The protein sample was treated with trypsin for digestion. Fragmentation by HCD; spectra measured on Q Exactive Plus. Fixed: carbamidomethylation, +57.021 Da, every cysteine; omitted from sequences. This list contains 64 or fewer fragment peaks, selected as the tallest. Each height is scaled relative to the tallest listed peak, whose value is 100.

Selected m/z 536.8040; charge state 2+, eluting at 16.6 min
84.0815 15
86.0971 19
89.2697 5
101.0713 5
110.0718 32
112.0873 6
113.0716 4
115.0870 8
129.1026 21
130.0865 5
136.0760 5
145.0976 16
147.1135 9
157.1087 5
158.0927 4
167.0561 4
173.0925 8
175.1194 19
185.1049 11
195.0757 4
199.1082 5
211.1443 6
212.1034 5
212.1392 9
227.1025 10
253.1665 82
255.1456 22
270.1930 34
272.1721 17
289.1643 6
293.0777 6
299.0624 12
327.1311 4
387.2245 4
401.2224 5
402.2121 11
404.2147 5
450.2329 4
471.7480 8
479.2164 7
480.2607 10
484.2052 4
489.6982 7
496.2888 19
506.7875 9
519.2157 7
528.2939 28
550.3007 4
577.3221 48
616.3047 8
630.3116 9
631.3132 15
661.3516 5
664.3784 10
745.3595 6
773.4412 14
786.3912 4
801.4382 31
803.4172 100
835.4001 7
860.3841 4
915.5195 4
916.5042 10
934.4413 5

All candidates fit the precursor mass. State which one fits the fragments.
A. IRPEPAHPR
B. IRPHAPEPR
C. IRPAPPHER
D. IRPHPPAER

Best fit: A

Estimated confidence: near certain
Ions assigned: 175.1194 = y1, 272.1721 = y2, 577.3221 = y5, 289.1643 = y5(2+), 803.4172 = y7, 402.2121 = y7(2+), 270.1930 = b2, 496.2888 = b4, 664.3784 = b6, 801.4382 = b7, 401.2224 = b7(2+), 157.1087 = y1-H2O, 158.0927 = y1-NH3, 255.1456 = y2-NH3, 786.3912 = y7-NH3, 471.7480 = y8-NH3(2+), 253.1665 = b2-NH3, 773.4412 = a7, 528.2939 = prec-NH3(2+), 199.1082 = int PE-CO, 227.1025 = int PE, 480.2607 = int RPEP, 86.0971 = immonium L/I, 110.0718 = immonium H, 112.0873 = immonium R-NH3